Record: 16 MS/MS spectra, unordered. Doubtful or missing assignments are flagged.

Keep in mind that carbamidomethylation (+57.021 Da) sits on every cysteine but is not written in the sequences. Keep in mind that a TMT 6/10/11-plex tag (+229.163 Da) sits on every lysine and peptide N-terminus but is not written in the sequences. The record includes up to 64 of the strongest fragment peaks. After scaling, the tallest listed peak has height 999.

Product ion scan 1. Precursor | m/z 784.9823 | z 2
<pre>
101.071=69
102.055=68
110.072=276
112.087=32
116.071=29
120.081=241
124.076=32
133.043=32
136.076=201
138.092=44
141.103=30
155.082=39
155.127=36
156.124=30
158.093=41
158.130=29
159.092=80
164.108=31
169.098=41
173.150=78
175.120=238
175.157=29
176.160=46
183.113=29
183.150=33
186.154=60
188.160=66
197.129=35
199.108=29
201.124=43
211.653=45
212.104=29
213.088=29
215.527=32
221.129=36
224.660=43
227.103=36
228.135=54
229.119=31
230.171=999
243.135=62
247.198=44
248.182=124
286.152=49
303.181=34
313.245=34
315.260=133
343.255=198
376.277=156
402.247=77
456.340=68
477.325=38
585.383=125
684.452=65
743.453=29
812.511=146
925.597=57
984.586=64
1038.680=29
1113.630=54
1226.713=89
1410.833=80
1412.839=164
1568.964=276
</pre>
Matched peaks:
m/z 175.12: y1 +R
m/z 303.18: y2 +Q
m/z 402.25: y3 +V
m/z 984.59: y8
m/z 1113.63: y9 +E
m/z 1226.71: y10 +L
m/z 343.26: b1 +L
m/z 456.34: b2 +L
m/z 585.38: b3 +E
m/z 684.45: b4 +V
m/z 812.51: b5 +Q
m/z 925.60: b6 +I
m/z 1038.68: b7 +L
m/z 158.09: y1-NH3
m/z 286.15: y2-NH3
m/z 315.26: a1
m/z 1568.96: parent
m/z 101.07: imm(Q)
m/z 102.06: imm(E)
m/z 112.09: imm(R-NH3)
m/z 230.17: whole tag
Top candidate: LLEVQILEVQR (prob. 0.99)
Elemental formula: C68[13C]4H126N17[15N]O20 | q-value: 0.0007 | Protein match: GRIP and coiled-coil domain-containing protein 2 (GCC2, Q8IWJ2) | Protein positions: 1084-1094 | Precursor neutral mass: 1567.950 Da

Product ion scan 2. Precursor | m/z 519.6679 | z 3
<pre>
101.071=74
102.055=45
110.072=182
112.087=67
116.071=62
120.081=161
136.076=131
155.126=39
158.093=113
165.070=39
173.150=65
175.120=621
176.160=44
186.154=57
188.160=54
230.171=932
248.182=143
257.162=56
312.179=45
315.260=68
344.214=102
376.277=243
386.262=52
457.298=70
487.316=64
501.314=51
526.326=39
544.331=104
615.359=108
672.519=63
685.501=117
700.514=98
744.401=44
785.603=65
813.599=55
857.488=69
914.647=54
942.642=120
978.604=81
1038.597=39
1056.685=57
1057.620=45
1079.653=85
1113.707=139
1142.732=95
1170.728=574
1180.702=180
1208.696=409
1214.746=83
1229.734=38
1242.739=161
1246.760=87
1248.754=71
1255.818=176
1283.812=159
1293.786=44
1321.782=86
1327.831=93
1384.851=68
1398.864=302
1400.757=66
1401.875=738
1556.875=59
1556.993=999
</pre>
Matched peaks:
m/z 175.12: y1 +R
m/z 501.31: y5
m/z 615.36: y6 +N
m/z 744.40: y7 +E
m/z 857.49: y8 +L
m/z 1214.75: y9 +K
m/z 700.51: b2 +LK
m/z 813.60: b3 +L
m/z 942.64: b4 +E
m/z 1056.69: b5 +N
m/z 1113.71: b6 +G
m/z 1170.73: b7 +G
m/z 1283.81: b8 +L
m/z 158.09: y1-NH3
m/z 257.16: y2-NH3
m/z 315.26: a1
m/z 672.52: a2
m/z 785.60: a3
m/z 914.65: a4
m/z 1142.73: a7
m/z 1255.82: a8
m/z 1556.99: parent
m/z 102.06: imm(E)
m/z 112.09: imm(R-NH3)
m/z 230.17: whole tag
Top candidate: LKLENGGLVR (prob. 0.99)
Elemental formula: C64[13C]8H127N17[15N]2O18 | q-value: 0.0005 | Protein match: ORC ubiquitin ligase 1 (OBI1, Q5W0B1) | Protein positions: 188-197 | Precursor neutral mass: 1555.982 Da

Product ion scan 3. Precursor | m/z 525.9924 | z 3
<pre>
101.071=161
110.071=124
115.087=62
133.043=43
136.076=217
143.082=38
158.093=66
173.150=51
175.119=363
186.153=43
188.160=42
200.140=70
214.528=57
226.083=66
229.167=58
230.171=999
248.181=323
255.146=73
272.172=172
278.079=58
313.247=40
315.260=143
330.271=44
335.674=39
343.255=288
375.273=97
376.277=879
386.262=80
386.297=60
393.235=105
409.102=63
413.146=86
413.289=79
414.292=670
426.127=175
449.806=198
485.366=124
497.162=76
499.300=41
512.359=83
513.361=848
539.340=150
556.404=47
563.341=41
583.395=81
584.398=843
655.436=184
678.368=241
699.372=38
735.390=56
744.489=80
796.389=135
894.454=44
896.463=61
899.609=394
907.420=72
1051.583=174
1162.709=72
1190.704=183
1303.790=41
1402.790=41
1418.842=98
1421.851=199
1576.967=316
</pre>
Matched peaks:
m/z 175.12: y1 +R
m/z 449.81: y6(2+)
m/z 393.24: b1 +Y
m/z 563.34: b3 +LG
m/z 678.37: b4 +D
m/z 735.39: b5 +G
m/z 158.09: y1-NH3
m/z 136.08: imm(Y)
m/z 230.17: whole tag
Top candidate: YLGDGPKLVR (prob. 0.90)
Elemental formula: C67[13C]8H124N16[15N]2O18 | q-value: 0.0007 | Protein match: 26S proteasome regulatory subunit 4 (PSMC1, P62191) | Protein positions: 259-268 | Precursor neutral mass: 1574.955 Da

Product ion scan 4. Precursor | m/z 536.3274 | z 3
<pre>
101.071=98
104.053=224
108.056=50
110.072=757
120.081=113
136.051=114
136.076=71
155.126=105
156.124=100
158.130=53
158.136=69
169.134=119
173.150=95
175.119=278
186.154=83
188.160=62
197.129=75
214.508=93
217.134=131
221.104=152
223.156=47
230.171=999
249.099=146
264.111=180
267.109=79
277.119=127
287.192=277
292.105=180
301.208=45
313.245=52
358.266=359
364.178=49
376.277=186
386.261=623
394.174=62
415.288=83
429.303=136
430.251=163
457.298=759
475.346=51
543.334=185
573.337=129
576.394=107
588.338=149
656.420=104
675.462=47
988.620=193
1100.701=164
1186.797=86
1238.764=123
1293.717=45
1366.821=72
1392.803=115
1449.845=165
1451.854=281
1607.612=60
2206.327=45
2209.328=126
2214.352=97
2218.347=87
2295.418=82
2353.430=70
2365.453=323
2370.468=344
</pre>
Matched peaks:
m/z 175.12: y1 +R
m/z 301.21: b1 +A
m/z 430.25: b2 +E
m/z 543.33: b3 +L
m/z 656.42: b4 +I
m/z 101.07: imm(Q)
m/z 136.08: imm(Y)
m/z 230.17: whole tag
Top candidate: AELIQYQKR (prob. 0.90)
Elemental formula: C67[13C]8H125N17[15N]2O19 | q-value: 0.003 | Protein match: Coiled-coil domain-containing protein 93 (CCDC93, Q567U6) | Protein positions: 492-500 | Precursor neutral mass: 1605.960 Da

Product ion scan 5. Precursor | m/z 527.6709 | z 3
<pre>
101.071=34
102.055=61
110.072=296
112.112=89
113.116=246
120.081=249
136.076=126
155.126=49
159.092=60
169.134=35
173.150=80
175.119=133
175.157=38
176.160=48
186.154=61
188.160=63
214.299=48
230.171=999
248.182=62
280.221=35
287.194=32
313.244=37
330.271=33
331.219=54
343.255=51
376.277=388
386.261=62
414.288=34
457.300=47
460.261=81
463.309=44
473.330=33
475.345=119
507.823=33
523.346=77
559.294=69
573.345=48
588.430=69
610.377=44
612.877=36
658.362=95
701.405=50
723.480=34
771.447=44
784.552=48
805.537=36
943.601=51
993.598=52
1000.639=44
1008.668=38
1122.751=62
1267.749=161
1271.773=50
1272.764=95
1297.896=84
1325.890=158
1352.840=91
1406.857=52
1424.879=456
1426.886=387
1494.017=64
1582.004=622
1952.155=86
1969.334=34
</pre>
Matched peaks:
m/z 376.28: y1 +K
m/z 523.35: y2 +F
m/z 1008.67: y4 +QK
m/z 331.22: b1 +T
m/z 460.26: b2 +E
m/z 573.35: b3 +L
m/z 701.41: b4 +Q
m/z 101.07: imm(Q)
m/z 102.06: imm(E)
m/z 120.08: imm(F)
m/z 230.17: whole tag
Top candidate: TELQKFK (prob. 0.90)
Elemental formula: C65[13C]12H128N13[15N]3O18 | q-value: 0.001 | Protein match: Septin-10 (SEPTIN10, Q9P0V9) | Protein positions: 216-222 | Precursor neutral mass: 1579.991 Da

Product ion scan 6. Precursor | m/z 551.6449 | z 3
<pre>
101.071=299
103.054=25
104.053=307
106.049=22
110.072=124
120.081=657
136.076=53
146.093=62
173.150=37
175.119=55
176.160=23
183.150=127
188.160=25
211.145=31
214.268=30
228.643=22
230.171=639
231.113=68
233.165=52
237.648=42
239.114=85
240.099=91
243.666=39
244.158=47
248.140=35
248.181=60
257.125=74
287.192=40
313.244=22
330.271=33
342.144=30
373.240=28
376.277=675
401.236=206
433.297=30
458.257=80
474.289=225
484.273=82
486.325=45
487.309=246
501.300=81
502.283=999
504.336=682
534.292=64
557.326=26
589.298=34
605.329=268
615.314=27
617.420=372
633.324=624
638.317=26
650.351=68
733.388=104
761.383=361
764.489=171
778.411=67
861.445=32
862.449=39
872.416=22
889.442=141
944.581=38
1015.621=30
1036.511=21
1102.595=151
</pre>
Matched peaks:
m/z 376.28: y1 +K
m/z 504.34: y2 +Q
m/z 617.42: y3 +L
m/z 764.49: y4 +F
m/z 287.19: b1 +G
m/z 401.24: b2 +N
m/z 502.28: b3 +T
m/z 633.32: b4 +M
m/z 761.38: b5 +Q
m/z 889.44: b6 +Q
m/z 1036.51: b7 +F
m/z 486.33: y2-H2O
m/z 487.31: y2-NH3
m/z 244.16: y2-NH3(2+)
m/z 484.27: b3-H2O
m/z 615.31: b4-H2O
m/z 872.42: b6-NH3
m/z 373.24: a2
m/z 474.29: a3
m/z 605.33: a4
m/z 733.39: a5
m/z 861.45: a6
m/z 257.13: internal QQ
m/z 101.07: imm(Q)
m/z 104.05: imm(M)
m/z 120.08: imm(F)
m/z 230.17: whole tag
Top candidate: GNTMQQFLQK (prob. 0.99)
Elemental formula: C67[13C]8H123N17[15N]2O20S | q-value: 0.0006 | Protein match: Protein FAM50A (FAM50A, Q14320) | Protein positions: 220-229 | Precursor neutral mass: 1651.913 Da

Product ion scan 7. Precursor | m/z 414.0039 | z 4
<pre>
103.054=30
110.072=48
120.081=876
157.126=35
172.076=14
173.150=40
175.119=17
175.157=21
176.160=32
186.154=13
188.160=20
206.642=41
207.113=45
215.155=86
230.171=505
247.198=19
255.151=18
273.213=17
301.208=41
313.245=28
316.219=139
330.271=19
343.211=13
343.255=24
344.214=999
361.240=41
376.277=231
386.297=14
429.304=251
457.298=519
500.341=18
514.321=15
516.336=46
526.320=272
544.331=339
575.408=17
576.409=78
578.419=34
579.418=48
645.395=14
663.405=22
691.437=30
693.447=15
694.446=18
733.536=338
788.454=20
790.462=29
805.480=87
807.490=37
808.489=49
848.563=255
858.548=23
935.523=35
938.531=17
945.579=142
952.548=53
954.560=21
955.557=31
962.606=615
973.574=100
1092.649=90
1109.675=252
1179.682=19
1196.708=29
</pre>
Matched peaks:
m/z 376.28: y1 +K
m/z 733.54: y2 +K
m/z 848.56: y3 +D
m/z 962.61: y4 +N
m/z 1109.68: y5 +F
m/z 1196.71: y6 +S
m/z 344.21: b1 +N
m/z 457.30: b2 +I
m/z 544.33: b3 +S
m/z 945.58: y4-NH3
m/z 1092.65: y5-NH3
m/z 1179.68: y6-NH3
m/z 526.32: b3-H2O
m/z 316.22: a1
m/z 429.30: a2
m/z 516.34: a3
m/z 120.08: imm(F)
m/z 230.17: whole tag
Top candidate: NISFNDKK (prob. 0.99)
Elemental formula: C66[13C]12H128N15[15N]3O20 | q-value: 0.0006 | Precursor neutral mass: 1651.986 Da

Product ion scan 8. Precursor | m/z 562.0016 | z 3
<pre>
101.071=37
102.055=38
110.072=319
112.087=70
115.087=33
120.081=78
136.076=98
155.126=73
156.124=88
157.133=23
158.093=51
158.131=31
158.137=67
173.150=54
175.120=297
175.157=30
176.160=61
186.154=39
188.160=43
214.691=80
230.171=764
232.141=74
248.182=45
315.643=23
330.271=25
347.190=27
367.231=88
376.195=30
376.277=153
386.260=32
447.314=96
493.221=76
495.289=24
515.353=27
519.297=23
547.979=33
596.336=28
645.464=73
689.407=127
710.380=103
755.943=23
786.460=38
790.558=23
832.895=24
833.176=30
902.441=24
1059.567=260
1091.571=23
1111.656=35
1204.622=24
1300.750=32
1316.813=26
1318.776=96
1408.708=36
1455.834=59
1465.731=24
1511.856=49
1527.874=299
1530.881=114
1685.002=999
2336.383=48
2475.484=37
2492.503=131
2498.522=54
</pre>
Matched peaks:
m/z 175.12: y1 +R
m/z 645.46: y3 +LK
m/z 367.23: b1 +H
m/z 495.29: b2 +Q
m/z 596.34: b3 +T
m/z 710.38: b4 +N
m/z 158.09: y1-NH3
m/z 515.35: y2-NH3
m/z 1300.75: y9-NH3
m/z 101.07: imm(Q)
m/z 102.06: imm(E)
m/z 110.07: imm(H)
m/z 112.09: imm(R-NH3)
m/z 230.17: whole tag
Top candidate: HQTNISELKR (prob. 0.99)
Elemental formula: C67[13C]8H128N20[15N]2O21 | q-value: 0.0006 | Protein match: Band 4.1-like protein 3 (EPB41L3, Q9Y2J2) | Protein positions: 731-740 | Precursor neutral mass: 1682.983 Da

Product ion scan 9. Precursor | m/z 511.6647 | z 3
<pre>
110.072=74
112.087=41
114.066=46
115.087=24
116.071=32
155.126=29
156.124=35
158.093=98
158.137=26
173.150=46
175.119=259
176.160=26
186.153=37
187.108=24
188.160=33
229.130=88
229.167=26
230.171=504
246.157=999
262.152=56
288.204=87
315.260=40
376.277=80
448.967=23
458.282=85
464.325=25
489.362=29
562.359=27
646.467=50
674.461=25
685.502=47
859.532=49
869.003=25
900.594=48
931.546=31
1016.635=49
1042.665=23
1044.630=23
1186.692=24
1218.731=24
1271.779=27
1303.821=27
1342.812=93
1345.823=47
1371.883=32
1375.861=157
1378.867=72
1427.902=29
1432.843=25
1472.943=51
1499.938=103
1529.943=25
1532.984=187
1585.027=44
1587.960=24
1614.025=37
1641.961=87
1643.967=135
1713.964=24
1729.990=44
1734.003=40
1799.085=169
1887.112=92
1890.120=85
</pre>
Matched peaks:
m/z 376.28: y1 +K
m/z 489.36: y2 +I
m/z 859.53: y5 +PCL
m/z 674.46: b2 +SK
m/z 931.55: b4 +PC
m/z 1044.63: b5 +L
m/z 646.47: a2
m/z 1016.64: a5
m/z 1532.98: parent
m/z 230.17: whole tag
Top candidate: SKPCLIK (prob. 0.90)
Elemental formula: C61[13C]12H128N13[15N]3O16S | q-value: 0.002 | Protein match: Protein Wiz (WIZ, O95785) | Protein positions: 1276-1282 | Precursor neutral mass: 1531.972 Da

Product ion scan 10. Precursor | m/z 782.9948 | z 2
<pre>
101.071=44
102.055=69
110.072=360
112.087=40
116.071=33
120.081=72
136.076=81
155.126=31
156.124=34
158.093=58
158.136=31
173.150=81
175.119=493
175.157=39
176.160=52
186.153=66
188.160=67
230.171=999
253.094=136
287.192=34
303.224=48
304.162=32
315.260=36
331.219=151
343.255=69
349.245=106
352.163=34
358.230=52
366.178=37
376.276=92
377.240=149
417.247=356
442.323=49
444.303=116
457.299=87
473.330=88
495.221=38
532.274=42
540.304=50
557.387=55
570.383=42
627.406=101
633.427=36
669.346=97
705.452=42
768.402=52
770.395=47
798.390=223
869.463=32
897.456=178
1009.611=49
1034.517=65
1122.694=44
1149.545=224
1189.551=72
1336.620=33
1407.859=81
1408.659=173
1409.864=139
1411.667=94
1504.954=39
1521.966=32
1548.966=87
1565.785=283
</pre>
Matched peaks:
m/z 175.12: y1 +R
m/z 633.43: y3 +TK
m/z 331.22: b1 +T
m/z 444.30: b2 +I
m/z 557.39: b3 +I
m/z 158.09: y1-NH3
m/z 303.22: a1
m/z 102.06: imm(E)
m/z 112.09: imm(R-NH3)
m/z 120.08: imm(F)
m/z 230.17: whole tag
Top candidate: TIIFVETKR (prob. 0.90)
Elemental formula: C67[13C]8H127N15[15N]2O18 | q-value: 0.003 | Protein match: Probable ATP-dependent RNA helicase DDX17 (DDX17, Q92841) | Protein positions: 421-429 | Precursor neutral mass: 1563.975 Da

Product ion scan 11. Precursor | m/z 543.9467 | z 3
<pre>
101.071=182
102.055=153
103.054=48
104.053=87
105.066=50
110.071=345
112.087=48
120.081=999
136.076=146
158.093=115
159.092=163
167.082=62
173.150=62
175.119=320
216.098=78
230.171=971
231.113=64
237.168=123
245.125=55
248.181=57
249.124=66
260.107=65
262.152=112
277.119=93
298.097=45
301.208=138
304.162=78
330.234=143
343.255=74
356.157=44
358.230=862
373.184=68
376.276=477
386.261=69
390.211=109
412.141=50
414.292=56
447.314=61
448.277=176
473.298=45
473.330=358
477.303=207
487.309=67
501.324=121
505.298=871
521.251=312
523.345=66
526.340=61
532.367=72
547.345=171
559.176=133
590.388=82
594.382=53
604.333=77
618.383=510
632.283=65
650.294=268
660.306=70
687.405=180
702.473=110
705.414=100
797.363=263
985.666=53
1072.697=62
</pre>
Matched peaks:
m/z 175.12: y1 +R
m/z 262.15: y2 +S
m/z 390.21: y3 +Q
m/z 521.25: y4 +M
m/z 650.29: y5 +E
m/z 797.36: y6 +F
m/z 358.23: b1 +Q
m/z 505.30: b2 +F
m/z 618.38: b3 +L
m/z 705.41: b4 +S
m/z 158.09: y1-NH3
m/z 245.13: y2-NH3
m/z 373.18: y3-NH3
m/z 632.28: y5-H2O
m/z 687.41: b4-H2O
m/z 330.23: a1
m/z 477.30: a2
m/z 590.39: a3
m/z 216.10: internal SQ
m/z 249.12: internal FE-CO
m/z 260.11: internal MQ
m/z 277.12: internal FE
m/z 101.07: imm(Q)
m/z 102.06: imm(E)
m/z 104.05: imm(M)
m/z 112.09: imm(R-NH3)
m/z 120.08: imm(F)
m/z 230.17: whole tag
Top candidate: QFLSQFEMQSR (prob. 0.99)
Elemental formula: C69[13C]4H113N18[15N]O21S | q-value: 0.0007 | Protein match: Cleavage and polyadenylation specificity factor subunit 6 (CPSF6, Q16630) | Protein positions: 162-172 | Precursor neutral mass: 1628.818 Da

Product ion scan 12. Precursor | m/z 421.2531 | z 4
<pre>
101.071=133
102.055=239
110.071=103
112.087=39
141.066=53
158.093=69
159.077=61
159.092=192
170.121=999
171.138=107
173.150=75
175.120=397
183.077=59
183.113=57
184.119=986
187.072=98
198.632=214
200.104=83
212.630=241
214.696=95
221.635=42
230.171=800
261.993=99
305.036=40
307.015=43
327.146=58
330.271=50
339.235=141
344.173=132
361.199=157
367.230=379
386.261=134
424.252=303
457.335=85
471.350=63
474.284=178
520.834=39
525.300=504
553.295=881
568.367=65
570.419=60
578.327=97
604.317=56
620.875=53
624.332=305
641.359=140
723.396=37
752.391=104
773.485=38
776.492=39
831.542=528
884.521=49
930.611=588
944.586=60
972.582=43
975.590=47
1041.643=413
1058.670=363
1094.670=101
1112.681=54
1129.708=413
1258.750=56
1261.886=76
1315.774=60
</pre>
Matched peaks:
m/z 175.12: y1 +R
m/z 361.20: y2 +W
m/z 474.28: y3 +I
m/z 831.54: y4 +K
m/z 930.61: y5 +V
m/z 1058.67: y6 +Q
m/z 1129.71: y7 +A
m/z 1258.75: y8 +E
m/z 1315.77: y9 +G
m/z 367.23: b1 +H
m/z 184.12: b1(2+)
m/z 424.25: b2 +G
m/z 212.63: b2(2+)
m/z 553.30: b3 +E
m/z 624.33: b4 +A
m/z 752.39: b5 +Q
m/z 158.09: y1-NH3
m/z 344.17: y2-NH3
m/z 1041.64: y6-NH3
m/z 1112.68: y7-NH3
m/z 620.88: y8-H2O(2+)
m/z 339.24: a1
m/z 525.30: a3
m/z 159.08: internal GE-CO
m/z 187.07: internal GE
m/z 200.10: internal AQ
m/z 457.34: internal VK
m/z 471.35: internal KI
m/z 570.42: internal VKI
m/z 101.07: imm(Q)
m/z 102.06: imm(E)
m/z 110.07: imm(H)
m/z 112.09: imm(R-NH3)
m/z 159.09: imm(W)
m/z 230.17: whole tag
Top candidate: HGEAQVKIWR (prob. 0.99)
Elemental formula: C71[13C]8H126N20[15N]2O18 | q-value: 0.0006 | Precursor neutral mass: 1680.983 Da

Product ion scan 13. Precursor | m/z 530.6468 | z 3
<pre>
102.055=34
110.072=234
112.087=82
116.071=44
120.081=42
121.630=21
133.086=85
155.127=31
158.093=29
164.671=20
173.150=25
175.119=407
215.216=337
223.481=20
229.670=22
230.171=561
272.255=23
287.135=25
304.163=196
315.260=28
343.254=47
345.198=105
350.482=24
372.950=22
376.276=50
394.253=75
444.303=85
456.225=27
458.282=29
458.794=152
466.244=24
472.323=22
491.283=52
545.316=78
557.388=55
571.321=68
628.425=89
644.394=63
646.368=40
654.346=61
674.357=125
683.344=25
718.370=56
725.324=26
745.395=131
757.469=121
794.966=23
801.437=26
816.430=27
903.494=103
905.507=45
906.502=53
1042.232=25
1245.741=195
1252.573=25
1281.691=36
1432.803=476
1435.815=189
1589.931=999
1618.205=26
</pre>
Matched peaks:
m/z 175.12: y1 +R
m/z 304.16: y2 +E
m/z 458.79: y6(2+)
m/z 1245.74: y9 +ISE
m/z 345.20: b1 +D
m/z 458.28: b2 +I
m/z 545.32: b3 +S
m/z 674.36: b4 +E
m/z 745.40: b5 +A
m/z 816.43: b6 +A
m/z 158.09: y1-NH3
m/z 287.14: y2-NH3
m/z 644.39: y3-NH3
m/z 1589.93: parent
m/z 102.06: imm(E)
m/z 112.09: imm(R-NH3)
m/z 230.17: whole tag
Top candidate: DISEAALKER (prob. 0.99)
Elemental formula: C63[13C]8H122N16[15N]2O22 | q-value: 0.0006 | Protein match: Small ribosomal subunit protein mS39 (PTCD3, Q96EY7) | Protein positions: 151-160 | Precursor neutral mass: 1588.919 Da

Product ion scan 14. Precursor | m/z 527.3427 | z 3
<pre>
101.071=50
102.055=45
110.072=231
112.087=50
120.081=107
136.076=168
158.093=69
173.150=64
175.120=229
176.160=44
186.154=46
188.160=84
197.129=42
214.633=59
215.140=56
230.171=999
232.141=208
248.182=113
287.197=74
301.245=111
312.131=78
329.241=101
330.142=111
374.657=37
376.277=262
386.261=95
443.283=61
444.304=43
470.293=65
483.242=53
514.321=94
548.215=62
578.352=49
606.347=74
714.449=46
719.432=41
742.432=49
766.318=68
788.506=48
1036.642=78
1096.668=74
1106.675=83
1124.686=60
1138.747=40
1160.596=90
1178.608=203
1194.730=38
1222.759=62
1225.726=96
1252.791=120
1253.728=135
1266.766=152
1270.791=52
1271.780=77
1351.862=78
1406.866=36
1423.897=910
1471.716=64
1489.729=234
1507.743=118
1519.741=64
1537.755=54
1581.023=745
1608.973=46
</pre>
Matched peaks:
m/z 376.28: y1 +K
m/z 329.24: b1 +V
m/z 443.28: b2 +N
m/z 606.35: b3 +Y
m/z 719.43: b4 +L
m/z 301.25: a1
m/z 578.35: a3
m/z 101.07: imm(Q)
m/z 136.08: imm(Y)
m/z 230.17: whole tag
Top candidate: VNYLQKK (prob. 0.90)
Elemental formula: C65[13C]12H129N14[15N]3O17 | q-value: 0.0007 | Protein match: Long-chain fatty acid transport protein 2 (SLC27A2, O14975) | Protein positions: 384-390 | Precursor neutral mass: 1579.006 Da

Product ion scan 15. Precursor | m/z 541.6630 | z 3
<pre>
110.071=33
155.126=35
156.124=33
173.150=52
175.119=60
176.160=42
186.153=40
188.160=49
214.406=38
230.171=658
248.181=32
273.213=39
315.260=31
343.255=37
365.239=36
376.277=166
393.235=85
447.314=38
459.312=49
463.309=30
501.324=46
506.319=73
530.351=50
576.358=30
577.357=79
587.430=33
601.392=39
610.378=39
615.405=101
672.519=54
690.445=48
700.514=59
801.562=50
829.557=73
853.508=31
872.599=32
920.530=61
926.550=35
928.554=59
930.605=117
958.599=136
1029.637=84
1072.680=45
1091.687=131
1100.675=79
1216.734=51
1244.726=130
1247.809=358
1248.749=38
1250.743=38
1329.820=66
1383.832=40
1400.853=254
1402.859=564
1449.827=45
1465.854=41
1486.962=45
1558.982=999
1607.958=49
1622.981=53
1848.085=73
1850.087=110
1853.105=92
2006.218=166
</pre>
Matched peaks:
m/z 376.28: y1 +K
m/z 343.26: b1 +L
m/z 700.51: b2 +K
m/z 829.56: b3 +E
m/z 958.60: b4 +E
m/z 1029.64: b5 +A
m/z 1100.68: b6 +A
m/z 459.31: y2-CH4SO
m/z 530.35: y3-CH4SO
m/z 601.39: y4-CH4SO
m/z 1216.73: y7-CH4SO
m/z 506.32: b5-H2O(2+)
m/z 315.26: a1
m/z 672.52: a2
m/z 801.56: a3
m/z 930.61: a4
m/z 1072.68: a6
m/z 1622.98: parent
m/z 230.17: whole tag
Top candidate: LKEEAAM[Oxidation]K (prob. 0.90)
Elemental formula: C63[13C]12H130N13[15N]3O20S | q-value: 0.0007 | Protein match: Protein FAM162A (FAM162A, Q96A26) | Protein positions: 143-150 | Precursor neutral mass: 1621.967 Da

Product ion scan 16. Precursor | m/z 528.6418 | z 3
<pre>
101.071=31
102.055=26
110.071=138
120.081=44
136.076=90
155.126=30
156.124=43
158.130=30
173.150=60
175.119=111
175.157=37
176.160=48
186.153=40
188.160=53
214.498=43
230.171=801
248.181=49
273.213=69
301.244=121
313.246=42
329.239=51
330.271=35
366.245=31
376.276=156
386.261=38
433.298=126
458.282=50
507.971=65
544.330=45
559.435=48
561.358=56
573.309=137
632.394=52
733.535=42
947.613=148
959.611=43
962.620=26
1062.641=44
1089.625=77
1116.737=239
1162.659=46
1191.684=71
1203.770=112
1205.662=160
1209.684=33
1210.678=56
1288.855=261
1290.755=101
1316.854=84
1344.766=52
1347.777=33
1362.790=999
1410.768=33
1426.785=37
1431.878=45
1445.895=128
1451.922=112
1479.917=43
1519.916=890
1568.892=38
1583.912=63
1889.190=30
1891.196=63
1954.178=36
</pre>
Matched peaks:
m/z 376.28: y1 +K
m/z 733.54: y2 +K
m/z 329.24: b1 +V
m/z 458.28: b2 +E
m/z 573.31: b3 +D
m/z 947.61: y4-CH4SO
m/z 1062.64: y5-CH4SO
m/z 1191.68: y6-CH4SO
m/z 301.24: a1
m/z 1583.91: parent
m/z 102.06: imm(E)
m/z 230.17: whole tag
Top candidate: VEDMM[Oxidation]KK (prob. 0.55) / VEDM[Oxidation]MKK (prob. 0.35)
The peaks do not settle the modification site.
Protein match: Elongation factor 2 (EEF2, P13639) | Protein positions: 253-259 | Precursor neutral mass: 1582.904 Da

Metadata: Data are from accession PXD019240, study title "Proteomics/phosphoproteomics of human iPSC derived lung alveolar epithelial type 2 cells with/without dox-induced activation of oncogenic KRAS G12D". Sample organism: Homo sapiens. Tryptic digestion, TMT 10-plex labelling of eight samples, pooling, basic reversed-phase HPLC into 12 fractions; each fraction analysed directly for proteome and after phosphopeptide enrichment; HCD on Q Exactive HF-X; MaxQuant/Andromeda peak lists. The peptides result from digestion with trypsin. Tandem mass spectra were obtained on Q Exactive HF-X. Fragment m/z values are singly charged equivalents where a charge could be assigned, and as recorded otherwise.